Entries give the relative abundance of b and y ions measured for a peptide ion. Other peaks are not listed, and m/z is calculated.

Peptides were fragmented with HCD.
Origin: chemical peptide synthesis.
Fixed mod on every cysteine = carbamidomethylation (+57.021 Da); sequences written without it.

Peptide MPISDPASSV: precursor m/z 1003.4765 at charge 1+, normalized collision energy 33
205.1183 6 y2
229.1005 21 b2
292.1503 13 y3
342.1846 57 b3
363.1874 4 y4
429.2166 17 b4
460.2402 100 y5
544.2435 70 b5
575.2672 7 y6
641.2963 2 b6
662.2991 2 y7
712.3334 12 b7
799.3655 4 b8
872.4360 9 y9
886.3975 4 b9

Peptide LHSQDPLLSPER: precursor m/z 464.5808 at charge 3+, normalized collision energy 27
175.1190 13 y1
201.1108 11 y3^2
244.6268 6 y4^2
251.1503 14 b2
291.1375 7 b5^2
301.1689 3 y5^2
304.1616 2 y2
338.1823 2 b3
339.6639 27 b6^2
396.2060 5 b7^2
401.2143 41 y3
406.2372 3 y7^2
452.7480 4 b8^2
466.2408 3 b4
488.2463 82 y4
581.2678 62 b5
601.3304 100 y5
678.3206 39 b6
714.4145 9 y6
791.4046 44 b7
811.4672 3 y7
904.4887 2 b8

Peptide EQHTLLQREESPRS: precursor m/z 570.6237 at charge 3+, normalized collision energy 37
258.1085 3 b2
359.2037 8 y3
395.1674 8 b3
430.7147 4 y7^2
446.2358 15 y4
494.7440 11 y8^2
496.2150 2 b4
551.2860 28 y9^2
575.2784 8 y5
607.8280 45 y10^2
658.3519 100 y11^2
704.3210 8 y6
726.8813 57 y12^2
790.9106 1 y13^2

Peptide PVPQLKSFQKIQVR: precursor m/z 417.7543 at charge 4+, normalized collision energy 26
175.1190 2 y1
197.1284 9 b2
258.1686 1 y4^2
274.1874 1 y2
322.2161 1 y5^2
402.2459 8 y3
422.2398 1 b4
459.7796 1 y7^2
491.2963 100 y12^3
503.2956 7 y8^2
515.3300 7 y4
524.3191 5 y13^3
567.3431 3 y9^2
623.8851 8 y10^2
643.4250 3 y5
687.9144 3 y11^2

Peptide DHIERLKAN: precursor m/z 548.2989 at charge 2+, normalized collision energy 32
133.0608 17 y1
204.0979 15 y2
253.0931 100 b2
326.1641 2 b5^2
332.1928 5 y3
366.1772 17 b3
446.7536 40 b7^2
482.2722 63 b8^2
490.7854 49 y8^2
495.2198 4 b4
601.3780 8 y5
651.3209 5 b5
730.4206 34 y6
764.4050 5 b6
843.5047 58 y7
892.4999 12 b7
963.5370 3 b8

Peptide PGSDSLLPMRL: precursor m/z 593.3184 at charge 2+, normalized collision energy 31
132.1019 3 y1
155.0815 20 b2
242.1135 15 b3
288.2030 2 y2
357.1405 44 b4
419.2435 3 y3
444.1725 7 b5
516.2963 100 y4
527.7711 9 b10^2
557.2566 13 b6
629.3803 45 y5
670.3406 18 b7
742.4644 18 y6
829.4964 37 y7
944.5234 14 y8
1031.5554 23 y9
1088.5769 44 y10